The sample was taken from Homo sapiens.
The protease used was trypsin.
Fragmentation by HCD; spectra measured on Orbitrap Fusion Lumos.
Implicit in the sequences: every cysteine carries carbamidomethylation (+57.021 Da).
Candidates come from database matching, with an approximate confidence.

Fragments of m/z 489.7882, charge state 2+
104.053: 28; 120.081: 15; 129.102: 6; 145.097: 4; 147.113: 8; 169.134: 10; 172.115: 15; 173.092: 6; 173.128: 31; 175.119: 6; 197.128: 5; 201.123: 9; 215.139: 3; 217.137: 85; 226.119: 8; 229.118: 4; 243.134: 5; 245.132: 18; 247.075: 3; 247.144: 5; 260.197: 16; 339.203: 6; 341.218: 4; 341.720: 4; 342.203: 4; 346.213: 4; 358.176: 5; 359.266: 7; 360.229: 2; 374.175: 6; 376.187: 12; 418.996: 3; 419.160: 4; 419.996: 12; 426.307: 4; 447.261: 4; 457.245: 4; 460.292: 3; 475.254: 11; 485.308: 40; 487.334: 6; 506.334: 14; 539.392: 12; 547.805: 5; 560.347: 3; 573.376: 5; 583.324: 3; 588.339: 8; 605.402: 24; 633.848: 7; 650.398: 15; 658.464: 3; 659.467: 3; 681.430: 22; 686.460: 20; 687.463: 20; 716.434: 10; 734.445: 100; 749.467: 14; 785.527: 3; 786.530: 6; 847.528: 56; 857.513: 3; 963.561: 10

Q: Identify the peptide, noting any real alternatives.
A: MLEVFVLK
Certainty: 99%

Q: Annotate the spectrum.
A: 104.053: imm. M, 120.081: imm. F, 129.102: y1-H2O, 147.113: y1, 201.123: internal EV-CO, 215.139: internal LE-CO, 217.137: a2, 229.118: internal EV, 243.134: internal LE, 245.132: b2, 247.144: internal VF, 260.197: y2, 342.203: internal LEV, 346.213: internal VFV, 358.176: internal EVF-H2O, 359.266: y3, 360.229: internal FVL, 374.175: b3, 376.187: internal EVF, 475.254: internal EVFV, 506.334: y4, 605.402: y5, 716.434: y6-H2O, 734.445: y6, 847.528: y7
Likely co-fragmented peptide: KAIIIFVPVPQLK [z=3] - 426.307: b4, 485.308: y4, 539.392: b5, 681.430: y6, 686.460: b6, 785.527: b7